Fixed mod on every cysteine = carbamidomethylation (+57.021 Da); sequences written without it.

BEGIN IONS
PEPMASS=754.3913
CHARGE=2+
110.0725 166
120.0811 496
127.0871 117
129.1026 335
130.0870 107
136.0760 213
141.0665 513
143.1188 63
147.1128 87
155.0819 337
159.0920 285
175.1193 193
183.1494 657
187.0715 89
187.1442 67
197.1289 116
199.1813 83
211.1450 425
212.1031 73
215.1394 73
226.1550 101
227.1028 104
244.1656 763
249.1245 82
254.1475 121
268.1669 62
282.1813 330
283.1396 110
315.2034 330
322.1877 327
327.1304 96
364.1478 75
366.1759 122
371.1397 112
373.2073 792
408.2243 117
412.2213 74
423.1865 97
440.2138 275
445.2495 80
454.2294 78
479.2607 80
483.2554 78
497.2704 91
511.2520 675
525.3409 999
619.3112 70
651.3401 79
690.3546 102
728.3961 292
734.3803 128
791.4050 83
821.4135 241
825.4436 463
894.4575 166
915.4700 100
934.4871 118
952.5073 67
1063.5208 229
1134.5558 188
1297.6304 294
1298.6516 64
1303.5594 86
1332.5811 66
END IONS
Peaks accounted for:
175.12,y1
322.19,y2
734.38,y6
821.41,y7
934.49,y8
1063.52,y9
1297.63,y11
211.15,b2
445.25,b4
619.31,y5-H2O
952.51,b9-H2O
183.15,a2
364.15,int YAE
120.08,imm. F
136.08,imm. Y
Leading candidate: PIYAELSPVTDFR
Estimated confidence: 98%
Mods: none
Elemental formula: C70H106N16O21
Monoisotopic mass: 1506.7718 Da
Precursor mass error: -2.5 ppm
Matched intensity: 27%
Bond coverage: 7 of 12
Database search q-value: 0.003
Protein's organism: Verticillium dahliae

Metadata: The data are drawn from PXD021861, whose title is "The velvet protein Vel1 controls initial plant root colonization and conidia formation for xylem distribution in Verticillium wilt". The specimen is from Verticillium dahliae JR2. Mycelium grown 72 h in potato dextrose medium; lysate GFP-Trap pull-down, glycine elution, chloroform-methanol precipitation, RapiGest, trypsin digestion, StageTip cleanup; nanoLC on PepMap C18 50 cm column, Q Exactive HF, HCD, label-free quantification. The sample: strain: JR2; material: mycelium; medium: potato dextrose medium; time: 72 h growth; extract: GFP-Trap affinity pull-down. Proteolysis was carried out with trypsin. Instrument | Q Exactive HF. Where isotope peaks gave a fragment's charge, it was converted to its singly charged m/z.